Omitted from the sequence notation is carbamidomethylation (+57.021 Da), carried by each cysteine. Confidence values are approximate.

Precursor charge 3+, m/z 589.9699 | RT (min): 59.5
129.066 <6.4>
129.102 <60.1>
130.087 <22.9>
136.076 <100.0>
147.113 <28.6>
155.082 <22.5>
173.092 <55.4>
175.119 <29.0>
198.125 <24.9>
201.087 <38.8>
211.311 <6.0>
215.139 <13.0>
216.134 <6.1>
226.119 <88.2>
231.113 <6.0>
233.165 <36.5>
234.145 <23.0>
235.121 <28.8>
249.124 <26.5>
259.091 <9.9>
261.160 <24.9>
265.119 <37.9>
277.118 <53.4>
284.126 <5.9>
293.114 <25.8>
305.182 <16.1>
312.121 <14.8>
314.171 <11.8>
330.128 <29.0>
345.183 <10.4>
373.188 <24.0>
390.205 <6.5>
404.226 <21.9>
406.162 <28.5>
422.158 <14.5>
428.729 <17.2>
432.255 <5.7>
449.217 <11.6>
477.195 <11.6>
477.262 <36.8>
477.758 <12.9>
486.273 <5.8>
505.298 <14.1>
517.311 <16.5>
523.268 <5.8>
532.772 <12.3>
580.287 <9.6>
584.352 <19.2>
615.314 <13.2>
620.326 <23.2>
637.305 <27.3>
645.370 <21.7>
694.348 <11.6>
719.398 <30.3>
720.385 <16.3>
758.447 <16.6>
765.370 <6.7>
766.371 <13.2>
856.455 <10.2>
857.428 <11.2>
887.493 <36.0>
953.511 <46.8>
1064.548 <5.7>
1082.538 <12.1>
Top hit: AEPQFIEPHVDSIASK (secure)
Chemical formula: C79H122N20O26
Theoretical neutral mass: 1766.8839 Da
Precursor error: +2.2 ppm
Intensity explained: 36%
Bonds covered: 10 of 15
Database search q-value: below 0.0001
Labelled peaks: 129.102 is y1-H2O; 130.087 is y1-NH3; 147.113 is y1; 173.092 is a2; 201.087 is b2; 216.134 is y2-H2O; 234.145 is y2; 305.182 is y3; 373.188 is int. PQF; 390.205 is int. FIE; 428.729 is y8(2+); 449.217 is int. PHVD; 477.262 is y9(2+); 486.273 is int. PQFI; 505.298 is y5; 532.772 is y10-H2O(2+); 615.314 is int. PQFIE; 620.326 is y6; 719.398 is y7; 856.455 is y8; 953.511 is y9; 1064.548 is y10-H2O; 1082.538 is y10

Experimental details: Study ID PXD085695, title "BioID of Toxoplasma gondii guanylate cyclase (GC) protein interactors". Species sampled: Toxoplasma gondii RH. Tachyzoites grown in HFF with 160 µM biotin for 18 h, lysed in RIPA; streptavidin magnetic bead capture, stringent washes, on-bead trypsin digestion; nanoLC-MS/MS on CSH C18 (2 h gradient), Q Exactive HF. Proteins were digested with trypsin.